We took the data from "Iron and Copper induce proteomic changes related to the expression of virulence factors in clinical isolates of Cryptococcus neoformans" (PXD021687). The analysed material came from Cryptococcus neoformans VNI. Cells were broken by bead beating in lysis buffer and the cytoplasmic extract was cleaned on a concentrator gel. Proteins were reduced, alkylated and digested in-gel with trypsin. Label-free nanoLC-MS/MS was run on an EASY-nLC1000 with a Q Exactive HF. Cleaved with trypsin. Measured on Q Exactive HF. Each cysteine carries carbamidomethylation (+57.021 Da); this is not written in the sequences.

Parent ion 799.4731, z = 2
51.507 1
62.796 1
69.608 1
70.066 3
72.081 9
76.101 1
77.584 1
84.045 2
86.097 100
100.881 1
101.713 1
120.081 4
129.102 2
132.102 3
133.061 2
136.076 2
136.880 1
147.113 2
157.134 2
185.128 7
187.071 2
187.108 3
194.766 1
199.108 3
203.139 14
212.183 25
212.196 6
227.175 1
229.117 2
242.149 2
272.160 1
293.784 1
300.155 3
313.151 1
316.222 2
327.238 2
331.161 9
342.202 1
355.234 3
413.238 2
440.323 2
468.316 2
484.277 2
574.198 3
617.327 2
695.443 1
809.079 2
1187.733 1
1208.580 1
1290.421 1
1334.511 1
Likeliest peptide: LAGLLDSSLIADIIAL
Certainty: 80%
What each peak is: Imm-L/I (86.097), y_1+ (132.102), a_2+ (157.134), b_2+ (185.128), int. AD (187.071), y_2+ (203.139), int. LL (227.175), int. LD (229.117), b_3+ (242.149), int. IAD (300.155), y_3+ (316.222), a_4+ (327.238), int. LLD (342.202), b_4+ (355.234), int. LIAD (413.238), a_5+ (440.323), b_5+ (468.316)